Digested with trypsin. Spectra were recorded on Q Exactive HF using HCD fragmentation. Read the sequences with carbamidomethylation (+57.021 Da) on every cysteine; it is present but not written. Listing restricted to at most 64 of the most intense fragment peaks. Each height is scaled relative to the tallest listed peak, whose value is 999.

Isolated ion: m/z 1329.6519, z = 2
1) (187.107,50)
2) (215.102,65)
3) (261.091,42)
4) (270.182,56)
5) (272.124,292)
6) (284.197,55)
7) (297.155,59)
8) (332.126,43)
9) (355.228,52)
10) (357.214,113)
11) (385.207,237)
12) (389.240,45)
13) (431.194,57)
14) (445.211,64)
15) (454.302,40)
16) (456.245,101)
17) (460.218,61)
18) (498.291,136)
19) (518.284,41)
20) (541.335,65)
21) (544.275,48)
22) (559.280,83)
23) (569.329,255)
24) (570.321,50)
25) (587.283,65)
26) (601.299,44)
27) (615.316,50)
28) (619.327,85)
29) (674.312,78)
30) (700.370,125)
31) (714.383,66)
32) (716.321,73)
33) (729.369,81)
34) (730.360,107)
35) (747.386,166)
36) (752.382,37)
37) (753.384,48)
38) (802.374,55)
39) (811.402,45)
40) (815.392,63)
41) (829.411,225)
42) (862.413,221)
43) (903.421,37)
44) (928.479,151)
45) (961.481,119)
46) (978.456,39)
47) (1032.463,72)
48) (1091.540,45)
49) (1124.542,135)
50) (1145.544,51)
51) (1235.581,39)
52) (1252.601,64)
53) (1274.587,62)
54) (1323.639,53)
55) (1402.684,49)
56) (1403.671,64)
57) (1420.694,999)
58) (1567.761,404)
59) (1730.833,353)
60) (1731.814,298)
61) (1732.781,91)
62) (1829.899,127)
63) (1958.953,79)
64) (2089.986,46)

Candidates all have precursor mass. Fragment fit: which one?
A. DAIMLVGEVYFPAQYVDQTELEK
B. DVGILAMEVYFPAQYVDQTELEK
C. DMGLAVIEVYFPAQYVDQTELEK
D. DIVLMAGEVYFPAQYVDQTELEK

Answer: B
In terms of matched b and y ions, the counts are 20 for A, 24 for B, 19 for C and 18 for D.

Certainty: almost certain
Annotation: y3 389.24 | y4 518.28 | y5 619.33 | y6 747.39 | y7 862.41 | y8 961.48 | y9 1124.54 | y10 1252.60 | y11 1323.64 | y12 1420.69 | y13 1567.76 | y14 1730.83 | y15 1829.90 | y16 1958.95 | y17 2089.99 | b2 215.10 | b3 272.12 | b4 385.21 | b5 498.29 | b6 569.33 | b7 700.37 | b8 829.41 | b9 928.48 | b10 1091.54 | y6-H2O 729.37 | y6-NH3 730.36 | y10-NH3 1235.58 | y12-H2O 1402.68 | y12-NH3 1403.67 | b8-H2O 811.40 | a2 187.11 | a4 357.21 | a6 541.34 | int. ME 261.09 | int. VGI 270.18 | int. GIL 284.20 | int. PAQ 297.16 | int. AME 332.13 | int. AMEV 431.19 | int. LAME 445.21 | int. PAQY 460.22 | int. PAQYVD 674.31